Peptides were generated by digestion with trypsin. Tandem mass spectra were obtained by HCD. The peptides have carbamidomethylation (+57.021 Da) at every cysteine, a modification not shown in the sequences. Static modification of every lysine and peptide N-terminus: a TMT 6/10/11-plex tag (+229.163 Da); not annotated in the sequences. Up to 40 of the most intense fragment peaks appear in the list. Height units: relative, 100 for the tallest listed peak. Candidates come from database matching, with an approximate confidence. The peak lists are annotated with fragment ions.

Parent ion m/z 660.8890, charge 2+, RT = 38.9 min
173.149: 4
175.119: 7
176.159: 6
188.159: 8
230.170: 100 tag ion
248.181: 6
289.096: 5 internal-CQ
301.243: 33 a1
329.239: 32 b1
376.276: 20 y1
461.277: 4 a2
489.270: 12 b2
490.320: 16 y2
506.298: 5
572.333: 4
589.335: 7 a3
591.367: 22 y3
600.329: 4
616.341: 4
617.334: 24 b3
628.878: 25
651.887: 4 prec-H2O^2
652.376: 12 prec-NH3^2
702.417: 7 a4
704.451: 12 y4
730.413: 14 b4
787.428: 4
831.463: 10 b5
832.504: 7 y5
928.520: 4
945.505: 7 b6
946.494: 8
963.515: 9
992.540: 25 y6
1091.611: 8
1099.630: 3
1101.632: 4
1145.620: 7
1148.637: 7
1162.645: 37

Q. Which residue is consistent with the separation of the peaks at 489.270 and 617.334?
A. A residue mass of 128.059, that of glutamine (Q), matches the observed gap of 128.064.

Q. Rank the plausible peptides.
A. VCQLTNK
Probability: 99%